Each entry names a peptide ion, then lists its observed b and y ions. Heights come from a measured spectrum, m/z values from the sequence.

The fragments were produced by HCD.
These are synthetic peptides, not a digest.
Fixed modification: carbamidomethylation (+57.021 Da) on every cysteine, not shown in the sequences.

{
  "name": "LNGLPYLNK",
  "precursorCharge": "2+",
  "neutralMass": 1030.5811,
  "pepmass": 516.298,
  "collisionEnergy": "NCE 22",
  "mz_values": [147.113, 228.134, 261.156, 285.156, 317.682, 374.240, 398.240, 459.756, 537.303, 634.356, 747.440, 804.461, 918.504],
  "intensity_values": [2, 24, 4, 23, 3, 2, 15, 3, 2, 100, 4, 37, 11],
  "ann": ["y(1)", "b(2)", "y(2)", "b(3)", "y(5)^2", "y(3)", "b(4)", "y(8)^2", "y(4)", "y(5)", "y(6)", "y(7)", "y(8)"]
}

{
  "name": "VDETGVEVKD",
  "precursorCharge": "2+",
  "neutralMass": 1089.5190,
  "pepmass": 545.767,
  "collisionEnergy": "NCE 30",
  "mz_values": [134.045, 215.103, 262.140, 344.145, 361.208, 445.193, 490.251, 502.214, 589.319, 601.283, 646.341, 730.325, 747.388, 876.431, 991.458],
  "intensity_values": [7, 100, 56, 24, 28, 11, 34, 10, 11, 4, 55, 13, 66, 77, 96],
  "ann": ["y(1)", "b(2)", "y(2)", "b(3)", "y(3)", "b(4)", "y(4)", "b(5)", "y(5)", "b(6)", "y(6)", "b(7)", "y(7)", "y(8)", "y(9)"]
}

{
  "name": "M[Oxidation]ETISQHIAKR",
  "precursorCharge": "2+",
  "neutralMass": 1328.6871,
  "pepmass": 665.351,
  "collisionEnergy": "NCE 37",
  "mz_values": [175.119, 277.085, 303.214, 312.701, 374.251, 376.730, 378.133, 420.246, 476.788, 487.335, 491.217, 527.312, 591.833, 624.394, 752.453, 839.485, 843.367, 952.569, 1053.616, 1182.659],
  "intensity_values": [35, 43, 8, 4, 29, 2, 22, 13, 6, 21, 2, 12, 4, 37, 21, 100, 3, 38, 40, 6],
  "ann": ["y(1)", "b(2)", "y(2)", "y(5)^2", "y(3)", "y(6)^2", "b(3)", "y(7)^2", "y(8)^2", "y(4)", "b(4)", "y(9)^2", "y(10)^2", "y(5)", "y(6)", "y(7)", "b(7)", "y(8)", "y(9)", "y(10)"]
}

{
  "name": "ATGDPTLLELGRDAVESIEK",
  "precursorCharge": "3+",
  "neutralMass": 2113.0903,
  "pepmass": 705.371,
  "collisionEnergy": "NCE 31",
  "mz_values": [147.113, 173.092, 276.155, 345.140, 389.239, 476.271, 552.288, 605.314, 608.830, 670.346, 673.352, 704.383, 705.865, 729.894, 775.420, 786.436, 836.959, 885.486, 942.999, 971.510, 1022.034, 1103.569, 1216.653, 1345.696, 1458.780],
  "intensity_values": [9, 31, 11, 17, 3, 9, 2, 6, 6, 4, 11, 1, 7, 17, 2, 17, 15, 100, 6, 47, 6, 2, 2, 2, 2],
  "ann": ["y(1)", "b(2)", "y(2)", "b(4)", "y(3)", "y(4)", "y(10)^2", "y(5)", "y(11)^2", "b(13)^2", "y(12)^2", "y(6)", "b(14)^2", "y(13)^2", "y(7)", "y(14)^2", "y(15)^2", "y(16)^2", "y(17)^2", "y(18)^2", "y(19)^2", "y(10)", "y(11)", "y(12)", "y(13)"]
}

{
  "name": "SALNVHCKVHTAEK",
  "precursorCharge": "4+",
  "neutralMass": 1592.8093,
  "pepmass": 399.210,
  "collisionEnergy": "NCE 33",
  "mz_values": [147.113, 159.076, 272.160, 276.155, 293.153, 342.687, 347.193, 370.522, 386.203, 403.545, 406.735, 441.559, 448.240, 479.254, 486.750, 502.933, 555.280, 585.299, 604.814, 661.835, 684.367, 718.377, 812.462, 972.493, 1109.552],
  "intensity_values": [33, 47, 1, 15, 11, 3, 20, 14, 4, 9, 3, 20, 40, 27, 26, 4, 100, 37, 23, 47, 19, 6, 16, 31, 8],
  "ann": ["y(1)", "b(2)", "b(3)", "y(2)", "y(5)^2", "y(6)^2", "y(3)", "y(9)^3", "b(4)", "y(10)^3", "y(7)^2", "y(11)^3", "y(4)", "y(12)^3", "y(8)^2", "y(13)^3", "y(9)^2", "y(5)", "y(10)^2", "y(11)^2", "y(6)", "y(12)^2", "y(7)", "y(8)", "y(9)"]
}

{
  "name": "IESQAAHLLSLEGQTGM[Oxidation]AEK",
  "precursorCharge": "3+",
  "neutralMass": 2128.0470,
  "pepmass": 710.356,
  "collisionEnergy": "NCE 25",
  "mz_values": [147.113, 243.134, 276.155, 326.652, 330.166, 347.193, 369.182, 390.681, 419.192, 425.725, 482.267, 483.713, 525.783, 529.262, 540.255, 551.249, 582.325, 583.772, 600.299, 646.846, 652.297, 675.357, 737.358, 739.386, 765.385, 780.356, 789.910, 800.904, 836.422, 837.377, 850.442, 891.938, 900.451, 943.967, 963.526, 966.420, 991.978, 1008.489, 1050.558, 1079.504, 1163.642, 1166.536, 1279.620, 1292.684, 1349.706, 1392.704],
  "intensity_values": [6, 37, 3, 1, 7, 5, 2, 2, 3, 10, 6, 5, 10, 1, 4, 19, 2, 2, 1, 10, 26, 4, 5, 5, 6, 10, 5, 5, 8, 60, 12, 2, 7, 100, 17, 33, 2, 26, 28, 6, 7, 16, 5, 7, 3, 2],
  "ann": ["y(1)", "b(2)", "y(2)", "y(6)^2", "b(3)", "y(3)", "b(7)^2", "y(7)^2", "y(8)^2", "b(8)^2", "b(9)^2", "y(9)^2", "b(10)^2", "b(5)", "y(10)^2", "y(5)", "b(11)^2", "y(11)^2", "b(6)", "b(12)^2", "y(6)", "b(13)^2", "b(7)", "b(14)^2", "y(14)^2", "y(7)", "b(15)^2", "y(15)^2", "y(16)^2", "y(8)", "b(8)", "b(17)^2", "y(17)^2", "y(18)^2", "b(9)", "y(9)", "b(19)^2", "y(19)^2", "b(10)", "y(10)", "b(11)", "y(11)", "y(12)", "b(12)", "b(13)", "y(13)"]
}

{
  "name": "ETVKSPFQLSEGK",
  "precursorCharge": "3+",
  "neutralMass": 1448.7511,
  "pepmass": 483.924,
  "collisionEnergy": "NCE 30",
  "mz_values": [147.113, 204.134, 231.098, 267.150, 321.676, 331.179, 333.177, 420.209, 453.240, 496.756, 533.293, 545.293, 560.803, 610.338, 642.346, 660.862, 661.352, 789.414, 808.420, 905.473, 917.473, 992.505],
  "intensity_values": [13, 52, 4, 4, 3, 2, 16, 84, 6, 3, 100, 3, 13, 5, 4, 1, 40, 6, 9, 12, 2, 13],
  "ann": ["y(1)", "y(2)", "b(2)", "y(5)^2", "b(6)^2", "y(6)^2", "y(3)", "y(4)", "y(8)^2", "y(9)^2", "y(5)", "b(5)", "y(10)^2", "y(11)^2", "b(6)", "y(12)^2", "y(6)", "b(7)", "y(7)", "y(8)", "b(8)", "y(9)"]
}

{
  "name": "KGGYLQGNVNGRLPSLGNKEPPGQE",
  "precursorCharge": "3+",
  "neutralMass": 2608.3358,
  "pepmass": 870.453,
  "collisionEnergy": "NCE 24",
  "mz_values": [148.060, 276.119, 430.193, 519.293, 527.246, 622.828, 626.812, 647.351, 656.289, 679.370, 789.915, 846.937, 856.466, 896.471, 913.487, 955.448, 977.534, 982.003, 1042.056, 1046.032, 1090.582, 1102.575, 1167.619, 1212.617, 1241.128],
  "intensity_values": [3, 3, 13, 4, 100, 3, 3, 3, 3, 7, 4, 4, 7, 3, 4, 3, 15, 9, 76, 9, 10, 6, 6, 3, 10],
  "ann": ["y(1)", "y(2)", "y(4)", "b(5)", "y(5)", "b(12)^2", "y(12)^2", "b(6)", "y(6)", "b(13)^2", "y(15)^2", "y(16)^2", "b(17)^2", "y(17)^2", "b(18)^2", "y(9)", "b(19)^2", "y(19)^2", "b(20)^2", "y(20)^2", "b(21)^2", "y(21)^2", "b(23)^2", "y(23)^2", "y(24)^2"]
}

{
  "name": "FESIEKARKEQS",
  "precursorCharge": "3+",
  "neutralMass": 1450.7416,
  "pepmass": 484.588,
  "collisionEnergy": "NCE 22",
  "mz_values": [277.118, 364.150, 423.743, 488.265, 544.807, 545.306, 588.323, 652.844, 673.857],
  "intensity_values": [19, 1, 3, 3, 5, 3, 100, 21, 2],
  "ann": ["b(2)", "b(3)", "y(7)^2", "y(8)^2", "y(9)^2", "b(9)^2", "y(10)^2", "y(11)^2", "b(11)^2"]
}

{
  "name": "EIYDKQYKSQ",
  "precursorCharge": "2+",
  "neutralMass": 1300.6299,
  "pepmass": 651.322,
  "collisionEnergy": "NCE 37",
  "mz_values": [147.076, 234.108, 243.134, 327.166, 362.203, 391.214, 406.197, 448.727, 521.224, 525.267, 530.259, 578.288, 586.801, 649.319, 653.325, 777.378, 781.420, 896.447, 940.441, 1059.510],
  "intensity_values": [72, 100, 61, 4, 72, 17, 6, 15, 7, 61, 28, 6, 7, 7, 28, 20, 35, 31, 9, 35],
  "ann": ["y(1)", "y(2)", "b(2)", "y(5)^2", "y(3)", "y(6)^2", "b(3)", "y(7)^2", "b(4)", "y(4)", "y(8)^2", "b(9)^2", "y(9)^2", "b(5)", "y(5)", "b(6)", "y(6)", "y(7)", "b(7)", "y(8)"]
}

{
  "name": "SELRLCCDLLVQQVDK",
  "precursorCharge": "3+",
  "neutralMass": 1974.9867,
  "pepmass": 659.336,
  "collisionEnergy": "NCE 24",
  "mz_values": [147.113, 217.082, 262.140, 358.701, 361.208, 415.243, 471.785, 486.267, 489.267, 517.723, 529.298, 574.265, 599.351, 609.313, 617.325, 630.807, 680.342, 716.394, 759.382, 808.400, 829.478, 880.463, 919.412, 942.562, 1034.439, 1057.589, 1147.523, 1217.620, 1260.608, 1359.676],
  "intensity_values": [14, 14, 12, 11, 6, 11, 3, 5, 15, 54, 3, 51, 7, 3, 49, 33, 8, 100, 9, 6, 59, 25, 4, 7, 35, 8, 45, 4, 19, 8],
  "ann": ["y(1)", "b(2)", "y(2)", "y(6)^2", "y(3)", "y(7)^2", "y(8)^2", "b(4)", "y(4)", "b(8)^2", "y(9)^2", "b(9)^2", "b(5)", "y(10)^2", "y(5)", "b(10)^2", "b(11)^2", "y(6)", "b(6)", "b(13)^2", "y(7)", "y(14)^2", "b(7)", "y(8)", "b(8)", "y(9)", "b(9)", "y(10)", "b(10)", "b(11)"]
}

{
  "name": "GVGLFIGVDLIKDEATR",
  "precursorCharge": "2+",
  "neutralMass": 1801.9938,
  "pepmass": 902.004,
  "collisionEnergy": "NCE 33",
  "mz_values": [157.097, 175.119, 214.119, 276.167, 327.203, 347.204, 474.271, 476.246, 530.785, 580.320, 587.355, 591.273, 608.830, 644.377, 665.372, 719.368, 738.906, 743.445, 795.448, 814.948, 823.959, 832.452, 858.472, 873.493, 945.536, 971.556, 1060.563, 1159.632, 1216.653, 1327.762, 1329.737, 1476.806, 1646.911],
  "intensity_values": [3, 6, 24, 3, 17, 8, 23, 20, 2, 2, 8, 11, 17, 2, 23, 19, 25, 2, 5, 1, 19, 12, 3, 1, 23, 1, 36, 15, 100, 2, 40, 23, 2],
  "ann": ["b(2)", "y(1)", "b(3)", "y(2)", "b(4)", "y(3)", "b(5)", "y(4)", "y(9)^2", "y(10)^2", "b(6)", "y(5)", "y(11)^2", "b(7)", "y(12)^2", "y(6)", "y(13)^2", "b(8)", "y(14)^2", "b(16)^2", "y(15)^2", "y(7)", "b(9)", "y(16)^2", "y(8)", "b(10)", "y(9)", "y(10)", "y(11)", "b(13)", "y(12)", "y(13)", "y(15)"]
}

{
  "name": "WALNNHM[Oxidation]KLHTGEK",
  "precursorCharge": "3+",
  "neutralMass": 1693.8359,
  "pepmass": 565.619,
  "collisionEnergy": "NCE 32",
  "mz_values": [147.113, 333.177, 434.225, 480.253, 548.782, 571.283, 605.803, 662.825, 681.840, 684.367, 710.351, 719.367, 754.886, 812.462, 959.498],
  "intensity_values": [43, 27, 44, 16, 14, 34, 18, 43, 5, 27, 22, 100, 96, 13, 14],
  "ann": ["y(1)", "y(3)", "y(4)", "y(8)^2", "y(9)^2", "y(5)", "y(10)^2", "y(11)^2", "b(11)^2", "y(6)", "b(12)^2", "y(12)^2", "y(13)^2", "y(7)", "y(8)"]
}

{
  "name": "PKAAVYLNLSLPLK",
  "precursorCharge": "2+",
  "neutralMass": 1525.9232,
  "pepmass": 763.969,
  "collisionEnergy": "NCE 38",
  "mz_values": [147.113, 226.155, 260.197, 297.192, 357.250, 368.229, 467.298, 470.334, 557.366, 630.361, 670.450, 715.443, 743.445, 784.493, 857.488, 897.577, 970.572, 1057.604, 1060.640, 1159.708, 1230.746, 1301.783],
  "intensity_values": [42, 51, 20, 32, 100, 12, 15, 19, 14, 8, 6, 7, 8, 12, 9, 6, 4, 4, 23, 7, 8, 14],
  "ann": ["y(1)", "b(2)", "y(2)", "b(3)", "y(3)", "b(4)", "b(5)", "y(4)", "y(5)", "b(6)", "y(6)", "y(13)^2", "b(7)", "y(7)", "b(8)", "y(8)", "b(9)", "b(10)", "y(9)", "y(10)", "y(11)", "y(12)"]
}